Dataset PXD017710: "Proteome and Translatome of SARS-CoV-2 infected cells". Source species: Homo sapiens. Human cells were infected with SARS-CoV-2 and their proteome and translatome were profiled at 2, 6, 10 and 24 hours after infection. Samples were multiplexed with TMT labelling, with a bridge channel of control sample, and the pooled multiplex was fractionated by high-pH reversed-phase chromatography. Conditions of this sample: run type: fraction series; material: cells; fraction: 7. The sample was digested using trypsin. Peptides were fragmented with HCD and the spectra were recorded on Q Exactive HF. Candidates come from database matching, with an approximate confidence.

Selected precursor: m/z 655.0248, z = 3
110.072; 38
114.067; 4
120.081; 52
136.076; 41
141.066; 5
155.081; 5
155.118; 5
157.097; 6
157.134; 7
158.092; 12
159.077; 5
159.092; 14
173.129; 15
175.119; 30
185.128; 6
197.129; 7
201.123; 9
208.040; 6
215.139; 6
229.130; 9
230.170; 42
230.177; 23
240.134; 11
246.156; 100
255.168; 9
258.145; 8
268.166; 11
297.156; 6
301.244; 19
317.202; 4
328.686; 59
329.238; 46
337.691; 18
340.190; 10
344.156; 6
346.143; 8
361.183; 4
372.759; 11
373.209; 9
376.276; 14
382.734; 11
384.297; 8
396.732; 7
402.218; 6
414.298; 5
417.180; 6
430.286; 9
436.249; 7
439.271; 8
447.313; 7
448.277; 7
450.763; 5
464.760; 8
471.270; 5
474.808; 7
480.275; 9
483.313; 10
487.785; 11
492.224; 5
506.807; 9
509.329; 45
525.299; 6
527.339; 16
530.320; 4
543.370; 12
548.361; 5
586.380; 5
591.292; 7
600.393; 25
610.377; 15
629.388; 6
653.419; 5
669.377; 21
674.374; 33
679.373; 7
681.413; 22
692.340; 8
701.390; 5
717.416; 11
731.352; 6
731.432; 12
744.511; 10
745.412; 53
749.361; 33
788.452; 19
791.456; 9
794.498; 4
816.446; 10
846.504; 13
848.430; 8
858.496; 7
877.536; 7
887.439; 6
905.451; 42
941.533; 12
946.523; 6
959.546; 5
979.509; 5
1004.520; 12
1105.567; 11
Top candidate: (tmt)-VPTM(ox)ALTVGVGTVMDAR
Estimated confidence: 99%
Calculated mass: 1962.0481 Da; Observed mass: 1962.053 Da; Order not shown by the fragments: P2-T3
Peak annotations: 158.092 -> y1-NH3; 175.119 -> y1; 229.130 -> y2-NH3; 230.170 -> whole tag; 240.134 -> int(TVG-H2O); 246.156 -> y2; 258.145 -> int(TVG); 301.244 -> a1; 329.238 -> b1; 344.156 -> y3-NH3; 346.143 -> int(PTM(ox)); 361.183 -> y3; 417.180 -> int(PTM(ox)A); 492.224 -> y4; 509.329 -> b3-H2O; 527.339 -> b3; 591.292 -> y5; 610.377 -> b4-CH4SO; 674.374 -> b4; 681.413 -> b5-CH4SO; 692.340 -> y6; 717.416 -> a5; 731.352 -> y7-H2O; 745.412 -> b5; 749.361 -> y7; 794.498 -> b6-CH4SO; 848.430 -> y8; 858.496 -> b6; 887.439 -> y9-H2O; 905.451 -> y9; 941.533 -> b7-H2O; 959.546 -> b7; 1004.520 -> y10; 1105.567 -> y11